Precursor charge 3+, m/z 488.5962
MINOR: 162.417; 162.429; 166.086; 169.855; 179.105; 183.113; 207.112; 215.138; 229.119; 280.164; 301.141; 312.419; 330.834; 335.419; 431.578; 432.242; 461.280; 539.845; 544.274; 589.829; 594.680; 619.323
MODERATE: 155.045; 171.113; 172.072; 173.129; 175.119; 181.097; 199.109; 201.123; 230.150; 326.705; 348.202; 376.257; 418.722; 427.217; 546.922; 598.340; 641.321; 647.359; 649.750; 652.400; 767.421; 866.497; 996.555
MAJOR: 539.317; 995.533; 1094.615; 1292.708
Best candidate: GNPTVEVDLYTKK, confident, 99%
Formula: C65H106N16O22
Precursor error: +0.0 ppm
Share of listed intensity explained: 64%
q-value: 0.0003
Observed mass: 1462.767 Da
Order taken from the database: G1-N2, T11-K13
Ions assigned: 1292.708 (y11) | 1094.615 (y9) | 995.533 (y8) | 539.317 (y4) | 172.072 (b2) | 155.045 (b2-NH3) | 376.257 (y3) | 171.113 (internal PT-CO) | 598.340 (y10 2+) | 181.097 (internal PT-H2O) | 866.497 (y7) | 767.421 (y6) | 201.123 (internal TV) | 427.217 (internal PTVE) | 230.150 (internal TK) | 652.400 (y5) | 199.109 (internal PT) | 173.129 (internal TV-CO) | 326.705 (y5 2+) | 229.119 (internal VE) | 183.113 (internal TV-H2O)

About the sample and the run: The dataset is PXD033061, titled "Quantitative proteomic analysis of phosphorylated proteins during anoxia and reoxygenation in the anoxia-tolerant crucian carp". The sample was obtained from Carassius carassius. Sample conditions: material: brain; extract: phosphopeptides (TiO2 enrichment). Protein digestion was performed with trypsin. Acquisition instrument: Q Exactive.